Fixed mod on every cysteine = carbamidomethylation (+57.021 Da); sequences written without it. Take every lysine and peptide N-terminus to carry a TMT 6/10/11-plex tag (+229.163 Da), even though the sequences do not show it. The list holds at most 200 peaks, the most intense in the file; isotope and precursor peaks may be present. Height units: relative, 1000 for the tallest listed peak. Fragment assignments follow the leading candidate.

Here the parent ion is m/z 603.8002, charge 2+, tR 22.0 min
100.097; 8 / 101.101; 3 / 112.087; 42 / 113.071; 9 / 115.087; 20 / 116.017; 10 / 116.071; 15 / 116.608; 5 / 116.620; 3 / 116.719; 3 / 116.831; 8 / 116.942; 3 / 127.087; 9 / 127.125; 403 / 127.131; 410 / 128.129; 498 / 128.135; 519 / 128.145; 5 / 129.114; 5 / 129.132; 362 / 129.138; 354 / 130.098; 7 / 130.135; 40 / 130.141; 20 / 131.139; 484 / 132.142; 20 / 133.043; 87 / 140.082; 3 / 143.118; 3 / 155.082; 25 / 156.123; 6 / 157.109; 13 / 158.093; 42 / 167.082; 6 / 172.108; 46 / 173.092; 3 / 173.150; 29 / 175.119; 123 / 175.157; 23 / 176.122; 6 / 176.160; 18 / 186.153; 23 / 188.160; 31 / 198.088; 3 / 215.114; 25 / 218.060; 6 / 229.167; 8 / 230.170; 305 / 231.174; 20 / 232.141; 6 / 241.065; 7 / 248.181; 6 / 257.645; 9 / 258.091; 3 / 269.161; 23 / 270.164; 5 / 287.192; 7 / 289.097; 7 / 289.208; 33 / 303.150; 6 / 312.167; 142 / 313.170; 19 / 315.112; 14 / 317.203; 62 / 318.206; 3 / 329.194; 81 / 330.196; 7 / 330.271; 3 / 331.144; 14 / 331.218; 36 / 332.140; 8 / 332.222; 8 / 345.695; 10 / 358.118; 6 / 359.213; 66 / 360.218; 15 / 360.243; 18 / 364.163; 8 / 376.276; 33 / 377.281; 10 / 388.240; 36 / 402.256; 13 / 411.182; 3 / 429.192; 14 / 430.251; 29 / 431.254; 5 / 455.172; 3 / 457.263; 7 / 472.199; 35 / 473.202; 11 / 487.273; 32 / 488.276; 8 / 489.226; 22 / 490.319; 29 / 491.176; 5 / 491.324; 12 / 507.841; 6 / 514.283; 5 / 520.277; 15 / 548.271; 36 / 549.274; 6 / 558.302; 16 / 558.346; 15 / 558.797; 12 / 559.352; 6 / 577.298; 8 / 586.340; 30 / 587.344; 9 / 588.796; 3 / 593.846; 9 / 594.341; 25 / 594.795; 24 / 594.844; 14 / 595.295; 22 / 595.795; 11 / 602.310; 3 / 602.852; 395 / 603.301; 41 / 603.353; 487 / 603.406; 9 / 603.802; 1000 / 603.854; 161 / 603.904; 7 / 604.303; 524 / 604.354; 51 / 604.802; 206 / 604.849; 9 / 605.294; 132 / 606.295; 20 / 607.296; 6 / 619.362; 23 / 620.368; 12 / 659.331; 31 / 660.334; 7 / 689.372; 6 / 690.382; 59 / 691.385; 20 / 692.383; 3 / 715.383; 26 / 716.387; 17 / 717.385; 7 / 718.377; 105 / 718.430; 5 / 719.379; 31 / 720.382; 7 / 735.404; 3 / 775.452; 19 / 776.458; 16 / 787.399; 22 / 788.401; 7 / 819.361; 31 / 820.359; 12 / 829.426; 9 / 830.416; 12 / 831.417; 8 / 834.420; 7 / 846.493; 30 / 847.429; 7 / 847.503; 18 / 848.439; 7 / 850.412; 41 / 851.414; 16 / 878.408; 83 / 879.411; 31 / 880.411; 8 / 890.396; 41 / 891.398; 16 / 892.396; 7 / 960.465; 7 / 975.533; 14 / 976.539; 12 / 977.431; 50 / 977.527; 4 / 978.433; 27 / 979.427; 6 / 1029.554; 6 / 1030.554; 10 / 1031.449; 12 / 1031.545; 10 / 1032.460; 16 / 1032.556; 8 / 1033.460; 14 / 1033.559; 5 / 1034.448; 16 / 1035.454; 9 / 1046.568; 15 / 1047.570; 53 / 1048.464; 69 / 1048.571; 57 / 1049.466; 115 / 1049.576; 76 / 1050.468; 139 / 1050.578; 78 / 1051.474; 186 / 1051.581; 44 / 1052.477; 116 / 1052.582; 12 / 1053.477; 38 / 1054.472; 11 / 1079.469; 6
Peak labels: 175.119 [y1], 232.141 [y2], 329.194 [y3], 489.226 [y4], 659.331 [y6], 819.361 [y7], 890.396 [y8], 317.203 [b1], 388.240 [b2], 548.271 [b3], 718.377 [b5], 878.408 [b6], 157.109 [y1-H2O], 158.093 [y1-NH3], 215.114 [y2-NH3], 312.167 [y3-NH3], 472.199 [y4-NH3], 289.208 [a1], 360.243 [a2], 520.277 [a3], 690.382 [a5], 850.412 [a6], 594.795 [prec-H2O²⁺], 603.802 [prec²⁺], 289.097 [int ACG], 315.112 [int CPG], 331.144 [int CGI], 491.176 [int CGIC], 112.087 [imm. R-NH3], 129.114 [imm. R], 133.043 [imm. C(cam)], 230.170 [whole tag], 127.125 [tag reporter], 127.131 [tag reporter], 128.129 [tag reporter], 128.135 [tag reporter], 129.132 [tag reporter], 129.138 [tag reporter], 130.135 [tag reporter], 130.141 [tag reporter], 131.139 [tag reporter], 132.142 [tag reporter M+1], 176.122 [y1 M+1], 231.174 [whole tag M+1], 313.170 [y3-NH3 M+1], 318.206 [b1 M+1], 330.196 [y3 M+1], 473.202 [y4-NH3 M+1], 549.274 [b3 M+1], 595.295 [prec-H2O²⁺ M+1], 595.795 [prec-H2O²⁺ M+2], 604.303 [prec²⁺ M+1], 604.802 [prec²⁺ M+2], 660.334 [y6 M+1], 691.385 [a5 M+1], 692.383 [a5 M+2], 719.379 [b5 M+1], 720.382 [b5 M+2], 820.359 [y7 M+1], 851.414 [a6 M+1], 879.411 [b6 M+1], 880.411 [b6 M+2], 891.398 [y8 M+1], 892.396 [y8 M+2]
Possible peptides:
1. SACGICPGR [99%]
Mods: only the fixed ones
Chemical formula: C45[13C]4H84N15[15N]O15S2
Calculated monoisotopic mass: 1205.5848 Da
Explained intensity: 64%
Bond coverage: 7 of 8
From protein: Large ribosomal subunit protein eL34 (RPL34, A0A669BY28)
Protein's organism: Oreochromis niloticus
Neutral mass: 1205.586 Da

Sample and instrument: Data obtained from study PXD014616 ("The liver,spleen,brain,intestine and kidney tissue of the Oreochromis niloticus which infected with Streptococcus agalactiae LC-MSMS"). Sampled organism(s): Oreochromis niloticus niloticus. Sample details: fraction: 5. Enzyme: trypsin. Which instrument and fragmentation? Q Exactive and HCD.